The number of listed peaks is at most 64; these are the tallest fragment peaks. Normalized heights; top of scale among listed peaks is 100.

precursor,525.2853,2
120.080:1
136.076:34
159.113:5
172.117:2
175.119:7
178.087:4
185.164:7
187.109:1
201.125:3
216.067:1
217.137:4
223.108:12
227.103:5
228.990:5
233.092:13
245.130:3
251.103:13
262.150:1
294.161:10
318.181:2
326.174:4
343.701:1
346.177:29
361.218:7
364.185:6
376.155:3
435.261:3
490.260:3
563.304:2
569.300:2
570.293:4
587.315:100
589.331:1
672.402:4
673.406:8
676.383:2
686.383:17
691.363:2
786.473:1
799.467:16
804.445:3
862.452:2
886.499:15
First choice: YSLVPEVSR (prob. 99%)
Mods: none | Formula: C47H76N12O15 | Calculated monoisotopic mass: 1048.5553 Da | Neutral mass: 1048.556 Da | Residues the ladder does not order: none
Labelled peaks:
120.080:1 unknown
136.076:34 imm. Y
159.113:5 internal VS-CO
172.117:2 unknown
175.119:7 y1
178.087:4 unknown
185.164:7 unknown
187.109:1 internal VS
201.125:3 internal SL
216.067:1 unknown
217.137:4 unknown
223.108:12 a2
227.103:5 internal PE
228.990:5 unknown
233.092:13 b2-H2O
245.130:3 unknown
251.103:13 b2
262.150:1 y2
294.161:10 y5++
318.181:2 unknown
326.174:4 unknown
343.701:1 unknown
346.177:29 b3-H2O
361.218:7 y3
364.185:6 b3
376.155:3 unknown
435.261:3 unknown
490.260:3 y4
563.304:2 unknown
569.300:2 y5-H2O
570.293:4 y5-NH3
587.315:100 y5
589.331:1 unknown
672.402:4 unknown
673.406:8 unknown
676.383:2 unknown
686.383:17 y6
691.363:2 unknown
786.473:1 unknown
799.467:16 y7
804.445:3 unknown
862.452:2 unknown
886.499:15 y8

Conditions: Conditions of this sample: organism: Metallosphaera javensis; material: whole cells; treatment: none (host monoculture). The digest was prepared with trypsin. Acquisition: HCD on Orbitrap Exploris 480.